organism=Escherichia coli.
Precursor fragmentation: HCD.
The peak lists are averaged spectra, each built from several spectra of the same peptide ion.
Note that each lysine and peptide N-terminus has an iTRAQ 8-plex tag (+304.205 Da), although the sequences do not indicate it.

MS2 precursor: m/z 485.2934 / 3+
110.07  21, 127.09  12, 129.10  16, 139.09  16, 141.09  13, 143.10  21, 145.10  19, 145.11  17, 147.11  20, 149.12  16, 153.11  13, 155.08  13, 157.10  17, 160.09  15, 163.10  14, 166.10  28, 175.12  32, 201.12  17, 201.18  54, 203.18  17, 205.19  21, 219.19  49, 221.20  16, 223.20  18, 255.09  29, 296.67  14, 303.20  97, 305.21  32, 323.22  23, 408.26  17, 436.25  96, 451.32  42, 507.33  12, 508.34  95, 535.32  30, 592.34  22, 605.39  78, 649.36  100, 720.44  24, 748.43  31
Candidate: MVGGVTPGK (prob. 99%)
PTMs: only the fixed ones | Elemental formula: C50[13C]14H112N16[15N]2O17S | Theoretical neutral mass: 1452.8584 Da | Backbone bonds with an ion: 8 of 8 | Organism: Escherichia coli
Peaks accounted for: 451.32 is y1, 508.34 is y2, 605.39 is y3, 303.20 is y3++, 436.25 is b1, 535.32 is b2, 592.34 is b3, 649.36 is b4, 748.43 is b5, 408.26 is a1, 507.33 is a2, 720.44 is a5, 127.09 is int. PG-CO, 129.10 is int. VG-CO, 155.08 is int. PG, 157.10 is int. VG, 201.12 is int. VT, 305.21 is cleaved tag